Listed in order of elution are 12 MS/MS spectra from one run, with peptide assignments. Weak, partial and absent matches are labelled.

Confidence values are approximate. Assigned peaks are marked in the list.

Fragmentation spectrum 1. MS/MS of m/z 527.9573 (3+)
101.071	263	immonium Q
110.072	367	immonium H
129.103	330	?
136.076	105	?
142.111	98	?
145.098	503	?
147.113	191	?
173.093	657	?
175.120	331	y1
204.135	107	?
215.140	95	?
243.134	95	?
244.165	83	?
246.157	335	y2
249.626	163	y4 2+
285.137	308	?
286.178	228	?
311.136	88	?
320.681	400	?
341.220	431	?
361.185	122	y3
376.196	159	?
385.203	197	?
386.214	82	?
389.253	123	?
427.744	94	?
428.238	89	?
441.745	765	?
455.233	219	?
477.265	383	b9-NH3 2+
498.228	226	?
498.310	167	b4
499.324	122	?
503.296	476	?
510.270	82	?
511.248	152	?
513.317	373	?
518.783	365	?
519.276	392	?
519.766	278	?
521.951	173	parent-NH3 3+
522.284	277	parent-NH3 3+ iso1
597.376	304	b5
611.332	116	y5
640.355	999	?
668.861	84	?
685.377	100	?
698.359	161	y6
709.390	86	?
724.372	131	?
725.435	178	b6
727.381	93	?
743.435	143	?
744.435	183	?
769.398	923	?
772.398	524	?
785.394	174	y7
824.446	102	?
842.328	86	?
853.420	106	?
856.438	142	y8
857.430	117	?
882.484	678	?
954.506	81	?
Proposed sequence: LREVVQASSLHDAR via the M+1 peak (99%)

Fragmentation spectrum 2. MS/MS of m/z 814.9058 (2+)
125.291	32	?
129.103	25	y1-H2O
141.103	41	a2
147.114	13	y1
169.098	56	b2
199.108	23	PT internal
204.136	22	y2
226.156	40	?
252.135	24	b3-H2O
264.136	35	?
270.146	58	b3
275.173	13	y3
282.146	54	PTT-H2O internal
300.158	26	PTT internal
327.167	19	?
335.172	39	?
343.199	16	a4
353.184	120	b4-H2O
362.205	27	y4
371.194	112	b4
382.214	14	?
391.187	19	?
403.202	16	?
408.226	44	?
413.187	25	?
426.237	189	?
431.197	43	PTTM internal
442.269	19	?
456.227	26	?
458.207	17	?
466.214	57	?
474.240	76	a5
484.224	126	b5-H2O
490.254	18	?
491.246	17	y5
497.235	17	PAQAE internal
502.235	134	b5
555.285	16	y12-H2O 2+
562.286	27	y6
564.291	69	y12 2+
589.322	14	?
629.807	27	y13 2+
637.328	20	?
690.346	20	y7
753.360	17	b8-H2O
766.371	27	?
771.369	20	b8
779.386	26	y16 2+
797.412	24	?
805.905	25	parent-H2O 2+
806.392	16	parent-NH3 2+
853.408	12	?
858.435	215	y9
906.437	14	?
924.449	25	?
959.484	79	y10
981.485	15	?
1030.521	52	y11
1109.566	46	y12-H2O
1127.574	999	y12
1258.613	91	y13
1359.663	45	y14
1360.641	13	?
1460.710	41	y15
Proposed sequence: APTTMPATPAQAESAGK (99%)

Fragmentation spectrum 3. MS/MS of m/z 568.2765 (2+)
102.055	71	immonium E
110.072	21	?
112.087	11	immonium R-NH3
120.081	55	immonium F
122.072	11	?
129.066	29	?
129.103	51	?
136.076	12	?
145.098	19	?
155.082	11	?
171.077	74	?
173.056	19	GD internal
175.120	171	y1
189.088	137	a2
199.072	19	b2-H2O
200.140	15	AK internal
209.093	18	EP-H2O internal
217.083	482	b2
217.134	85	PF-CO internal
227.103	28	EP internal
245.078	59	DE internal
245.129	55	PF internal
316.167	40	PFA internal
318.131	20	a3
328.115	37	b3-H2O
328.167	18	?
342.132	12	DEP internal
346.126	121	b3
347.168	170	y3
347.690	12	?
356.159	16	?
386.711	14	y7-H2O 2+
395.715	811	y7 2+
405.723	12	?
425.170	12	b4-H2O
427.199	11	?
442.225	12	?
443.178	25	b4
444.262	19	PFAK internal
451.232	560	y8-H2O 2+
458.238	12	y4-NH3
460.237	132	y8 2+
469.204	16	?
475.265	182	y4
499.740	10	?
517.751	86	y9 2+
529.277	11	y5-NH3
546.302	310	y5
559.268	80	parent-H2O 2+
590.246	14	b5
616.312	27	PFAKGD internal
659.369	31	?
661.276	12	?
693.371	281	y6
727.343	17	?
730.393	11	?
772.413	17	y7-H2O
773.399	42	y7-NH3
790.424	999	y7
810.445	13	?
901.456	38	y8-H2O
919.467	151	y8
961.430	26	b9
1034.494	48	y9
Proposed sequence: TDEPFAKGDR (99%)

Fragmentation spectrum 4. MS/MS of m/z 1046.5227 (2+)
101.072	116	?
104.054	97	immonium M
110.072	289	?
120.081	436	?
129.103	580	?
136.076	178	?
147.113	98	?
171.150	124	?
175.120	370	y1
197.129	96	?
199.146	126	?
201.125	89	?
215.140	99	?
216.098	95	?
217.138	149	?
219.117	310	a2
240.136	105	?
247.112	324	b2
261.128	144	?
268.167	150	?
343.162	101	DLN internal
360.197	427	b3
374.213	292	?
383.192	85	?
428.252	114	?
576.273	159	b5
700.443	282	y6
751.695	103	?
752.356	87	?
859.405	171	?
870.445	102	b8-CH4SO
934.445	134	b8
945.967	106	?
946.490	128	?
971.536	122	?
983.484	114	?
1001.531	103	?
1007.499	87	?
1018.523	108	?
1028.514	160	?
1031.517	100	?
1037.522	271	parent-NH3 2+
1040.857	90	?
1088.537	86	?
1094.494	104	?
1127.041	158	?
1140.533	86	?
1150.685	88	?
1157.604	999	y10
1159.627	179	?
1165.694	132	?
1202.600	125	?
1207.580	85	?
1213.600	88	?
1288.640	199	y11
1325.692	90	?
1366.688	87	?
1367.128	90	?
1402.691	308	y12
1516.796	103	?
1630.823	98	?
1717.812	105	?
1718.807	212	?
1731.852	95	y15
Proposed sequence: M(ox)VITDLNMPNMDGIELIR via the M+1 peak (99%)

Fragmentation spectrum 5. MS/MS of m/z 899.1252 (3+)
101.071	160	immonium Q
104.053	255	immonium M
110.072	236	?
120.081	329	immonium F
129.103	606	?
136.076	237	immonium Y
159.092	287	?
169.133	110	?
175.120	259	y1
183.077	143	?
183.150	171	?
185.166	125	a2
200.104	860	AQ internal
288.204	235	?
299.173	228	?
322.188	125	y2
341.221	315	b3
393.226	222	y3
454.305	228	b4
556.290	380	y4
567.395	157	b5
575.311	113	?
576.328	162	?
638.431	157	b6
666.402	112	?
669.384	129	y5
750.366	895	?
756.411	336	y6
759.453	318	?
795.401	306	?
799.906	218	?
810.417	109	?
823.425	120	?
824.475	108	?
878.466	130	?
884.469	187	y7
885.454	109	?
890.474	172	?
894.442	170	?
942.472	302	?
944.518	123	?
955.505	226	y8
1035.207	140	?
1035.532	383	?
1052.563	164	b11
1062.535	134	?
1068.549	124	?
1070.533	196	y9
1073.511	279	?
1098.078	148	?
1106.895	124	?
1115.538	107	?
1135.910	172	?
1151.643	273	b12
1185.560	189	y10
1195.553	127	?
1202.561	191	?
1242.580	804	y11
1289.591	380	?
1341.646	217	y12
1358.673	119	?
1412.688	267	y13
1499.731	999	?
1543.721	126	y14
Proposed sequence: LVQLLAGEGGNVMAVGDDAQSIYAFR via the M+1 peak (98%)

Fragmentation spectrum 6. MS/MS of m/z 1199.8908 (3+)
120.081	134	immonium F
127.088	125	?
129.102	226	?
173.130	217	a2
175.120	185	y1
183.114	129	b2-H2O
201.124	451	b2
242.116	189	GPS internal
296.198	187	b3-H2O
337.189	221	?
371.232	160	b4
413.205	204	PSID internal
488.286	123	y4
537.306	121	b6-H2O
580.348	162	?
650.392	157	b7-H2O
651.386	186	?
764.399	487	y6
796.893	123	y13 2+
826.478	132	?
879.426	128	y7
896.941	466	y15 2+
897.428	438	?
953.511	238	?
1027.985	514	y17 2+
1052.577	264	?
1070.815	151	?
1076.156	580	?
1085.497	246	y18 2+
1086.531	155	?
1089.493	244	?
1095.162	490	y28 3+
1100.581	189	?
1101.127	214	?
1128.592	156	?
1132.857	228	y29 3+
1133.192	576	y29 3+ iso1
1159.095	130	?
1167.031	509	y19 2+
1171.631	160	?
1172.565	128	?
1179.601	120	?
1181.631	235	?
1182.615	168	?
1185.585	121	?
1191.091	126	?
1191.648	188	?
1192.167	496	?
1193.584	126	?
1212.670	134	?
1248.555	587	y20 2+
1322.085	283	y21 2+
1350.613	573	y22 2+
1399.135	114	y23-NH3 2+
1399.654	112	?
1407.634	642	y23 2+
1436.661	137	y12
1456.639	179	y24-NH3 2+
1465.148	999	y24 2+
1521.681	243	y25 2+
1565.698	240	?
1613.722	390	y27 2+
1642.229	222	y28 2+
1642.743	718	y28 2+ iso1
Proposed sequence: VTIGPSIDNGFYYDFDAERPFSPEDFEAIER via the M+1 peak (99%)

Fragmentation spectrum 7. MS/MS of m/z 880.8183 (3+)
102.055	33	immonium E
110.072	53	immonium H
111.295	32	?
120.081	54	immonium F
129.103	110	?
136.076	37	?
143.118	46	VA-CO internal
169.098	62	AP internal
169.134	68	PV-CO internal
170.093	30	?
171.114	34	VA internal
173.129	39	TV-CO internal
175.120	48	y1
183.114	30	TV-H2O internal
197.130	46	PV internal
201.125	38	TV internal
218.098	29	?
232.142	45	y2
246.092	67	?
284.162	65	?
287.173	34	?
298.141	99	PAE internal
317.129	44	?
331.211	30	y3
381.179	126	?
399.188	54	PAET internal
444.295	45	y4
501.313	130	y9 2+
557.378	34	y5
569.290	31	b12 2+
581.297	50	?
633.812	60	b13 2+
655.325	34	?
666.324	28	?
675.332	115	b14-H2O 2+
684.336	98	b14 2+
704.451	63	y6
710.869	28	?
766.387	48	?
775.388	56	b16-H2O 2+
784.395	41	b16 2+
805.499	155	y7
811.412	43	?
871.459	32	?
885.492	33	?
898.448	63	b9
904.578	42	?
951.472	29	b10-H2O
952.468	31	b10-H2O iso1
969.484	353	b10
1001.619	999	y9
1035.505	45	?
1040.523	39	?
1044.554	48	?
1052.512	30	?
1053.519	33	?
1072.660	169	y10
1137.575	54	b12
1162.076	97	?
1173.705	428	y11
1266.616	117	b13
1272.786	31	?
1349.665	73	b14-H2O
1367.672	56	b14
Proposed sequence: GTGVALDHFAPAETVTAPVTFLLVGR via the M+1 peak (99%)

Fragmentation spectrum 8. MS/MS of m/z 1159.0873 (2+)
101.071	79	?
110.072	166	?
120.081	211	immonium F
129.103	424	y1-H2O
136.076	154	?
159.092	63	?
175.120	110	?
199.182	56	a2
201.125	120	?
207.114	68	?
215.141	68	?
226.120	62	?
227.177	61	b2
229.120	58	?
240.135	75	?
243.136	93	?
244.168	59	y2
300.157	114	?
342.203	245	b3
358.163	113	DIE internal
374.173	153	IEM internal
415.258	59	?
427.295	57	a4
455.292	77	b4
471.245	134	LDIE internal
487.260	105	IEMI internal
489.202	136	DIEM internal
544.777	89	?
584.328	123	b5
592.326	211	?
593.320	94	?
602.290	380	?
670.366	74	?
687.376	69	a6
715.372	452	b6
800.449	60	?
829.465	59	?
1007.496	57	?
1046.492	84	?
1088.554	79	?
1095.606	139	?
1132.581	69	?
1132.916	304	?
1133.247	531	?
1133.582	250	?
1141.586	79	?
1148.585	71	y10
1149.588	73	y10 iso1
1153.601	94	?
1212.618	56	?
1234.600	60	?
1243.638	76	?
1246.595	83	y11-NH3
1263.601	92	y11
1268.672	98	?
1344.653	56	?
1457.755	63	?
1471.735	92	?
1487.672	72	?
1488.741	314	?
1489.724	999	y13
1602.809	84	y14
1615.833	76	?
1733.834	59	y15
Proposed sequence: ILDIEMIPEN(deam)GFELEELSPK (80%); or anything else (20%)

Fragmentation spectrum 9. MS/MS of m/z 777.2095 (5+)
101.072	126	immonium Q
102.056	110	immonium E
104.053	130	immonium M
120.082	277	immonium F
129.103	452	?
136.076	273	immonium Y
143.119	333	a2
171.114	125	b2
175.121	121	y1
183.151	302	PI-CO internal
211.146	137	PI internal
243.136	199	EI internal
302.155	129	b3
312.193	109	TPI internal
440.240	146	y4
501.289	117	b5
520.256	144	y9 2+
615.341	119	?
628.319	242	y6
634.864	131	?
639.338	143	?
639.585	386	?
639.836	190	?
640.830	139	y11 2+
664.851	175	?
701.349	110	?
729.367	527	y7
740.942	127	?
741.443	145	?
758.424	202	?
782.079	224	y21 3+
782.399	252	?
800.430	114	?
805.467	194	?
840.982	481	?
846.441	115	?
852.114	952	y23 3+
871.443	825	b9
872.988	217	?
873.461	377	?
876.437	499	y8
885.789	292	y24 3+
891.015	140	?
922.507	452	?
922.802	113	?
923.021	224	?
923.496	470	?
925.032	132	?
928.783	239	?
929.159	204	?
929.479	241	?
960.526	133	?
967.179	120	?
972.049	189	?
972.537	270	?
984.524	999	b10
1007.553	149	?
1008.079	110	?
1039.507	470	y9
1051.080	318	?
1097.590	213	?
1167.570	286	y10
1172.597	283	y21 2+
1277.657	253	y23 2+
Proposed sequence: GLMAKPSGEIIETPITSSFREGLSVLQYFTSTHGAR via the M+1 peak (90%)

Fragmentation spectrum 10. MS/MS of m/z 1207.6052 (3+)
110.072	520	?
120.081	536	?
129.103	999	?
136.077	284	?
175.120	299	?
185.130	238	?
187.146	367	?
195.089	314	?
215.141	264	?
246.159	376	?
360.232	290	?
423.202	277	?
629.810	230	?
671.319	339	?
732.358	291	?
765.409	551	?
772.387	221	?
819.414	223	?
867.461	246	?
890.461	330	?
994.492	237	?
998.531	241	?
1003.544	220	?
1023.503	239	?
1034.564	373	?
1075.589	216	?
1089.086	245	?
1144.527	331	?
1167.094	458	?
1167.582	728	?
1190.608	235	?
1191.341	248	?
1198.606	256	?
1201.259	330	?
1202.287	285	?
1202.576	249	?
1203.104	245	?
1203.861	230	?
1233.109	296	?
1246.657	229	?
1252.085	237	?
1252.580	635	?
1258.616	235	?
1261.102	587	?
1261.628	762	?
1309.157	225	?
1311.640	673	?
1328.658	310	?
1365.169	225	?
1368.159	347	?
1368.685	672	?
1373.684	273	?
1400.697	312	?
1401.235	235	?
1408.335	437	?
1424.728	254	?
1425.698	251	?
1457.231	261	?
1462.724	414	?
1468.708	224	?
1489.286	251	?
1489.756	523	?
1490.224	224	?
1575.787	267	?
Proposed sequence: none found

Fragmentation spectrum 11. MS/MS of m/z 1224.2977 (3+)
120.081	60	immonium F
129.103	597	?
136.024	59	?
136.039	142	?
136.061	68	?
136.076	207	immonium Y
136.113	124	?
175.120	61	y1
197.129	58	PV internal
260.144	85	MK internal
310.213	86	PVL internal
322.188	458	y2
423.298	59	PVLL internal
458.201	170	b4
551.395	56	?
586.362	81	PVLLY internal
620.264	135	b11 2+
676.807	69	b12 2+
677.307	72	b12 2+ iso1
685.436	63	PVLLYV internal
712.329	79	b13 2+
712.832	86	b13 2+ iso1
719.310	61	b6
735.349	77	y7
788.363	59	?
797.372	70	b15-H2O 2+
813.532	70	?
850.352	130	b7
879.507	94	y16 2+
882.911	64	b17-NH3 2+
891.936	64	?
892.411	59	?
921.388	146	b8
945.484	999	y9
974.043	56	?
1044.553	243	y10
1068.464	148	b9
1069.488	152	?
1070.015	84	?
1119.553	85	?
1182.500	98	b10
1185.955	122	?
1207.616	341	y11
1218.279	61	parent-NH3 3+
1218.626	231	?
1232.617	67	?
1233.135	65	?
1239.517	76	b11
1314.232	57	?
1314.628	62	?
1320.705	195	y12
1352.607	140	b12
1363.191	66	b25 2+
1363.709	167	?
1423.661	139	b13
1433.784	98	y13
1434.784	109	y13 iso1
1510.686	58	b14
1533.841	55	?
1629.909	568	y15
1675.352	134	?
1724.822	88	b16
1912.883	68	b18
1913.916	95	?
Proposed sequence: DRADFNMAFNGLASTLGMKPVLLYVPIGGPSDFR via the M+1 peak (99%)

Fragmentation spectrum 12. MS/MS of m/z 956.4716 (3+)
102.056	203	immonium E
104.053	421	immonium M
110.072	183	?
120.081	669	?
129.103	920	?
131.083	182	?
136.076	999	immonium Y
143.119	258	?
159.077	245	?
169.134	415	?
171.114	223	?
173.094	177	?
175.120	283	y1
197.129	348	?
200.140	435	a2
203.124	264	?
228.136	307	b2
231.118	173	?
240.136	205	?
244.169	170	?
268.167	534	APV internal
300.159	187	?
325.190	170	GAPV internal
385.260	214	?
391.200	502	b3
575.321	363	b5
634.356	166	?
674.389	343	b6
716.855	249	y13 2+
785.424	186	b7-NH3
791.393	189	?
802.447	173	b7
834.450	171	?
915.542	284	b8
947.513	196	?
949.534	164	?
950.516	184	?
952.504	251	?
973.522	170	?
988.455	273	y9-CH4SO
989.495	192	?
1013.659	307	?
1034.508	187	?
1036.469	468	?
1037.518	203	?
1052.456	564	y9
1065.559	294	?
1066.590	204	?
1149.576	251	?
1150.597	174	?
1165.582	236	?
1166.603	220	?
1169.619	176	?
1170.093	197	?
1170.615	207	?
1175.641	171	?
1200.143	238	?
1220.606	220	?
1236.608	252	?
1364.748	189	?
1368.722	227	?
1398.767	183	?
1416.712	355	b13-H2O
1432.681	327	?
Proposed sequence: NLYLAVQIMEMGAPVAIGLNM(ox)MDEAR via the M+1 peak (40%); or NLYLAVQIMEMGAPVAIGLNMM(ox)DEAR via the M+1 peak (40%); or anything else (20%)
The site of the modification is ambiguous.

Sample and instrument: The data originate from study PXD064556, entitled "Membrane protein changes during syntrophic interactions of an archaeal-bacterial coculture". Species in the dataset: Nitratidesulfovibrio vulgaris str. Hildenborough and Methanococcus maripaludis S2. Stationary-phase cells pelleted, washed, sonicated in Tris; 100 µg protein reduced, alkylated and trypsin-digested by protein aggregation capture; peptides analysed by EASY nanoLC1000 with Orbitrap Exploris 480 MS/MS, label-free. enzyme=trypsin. Run on Orbitrap Exploris 480, fragmented with HCD.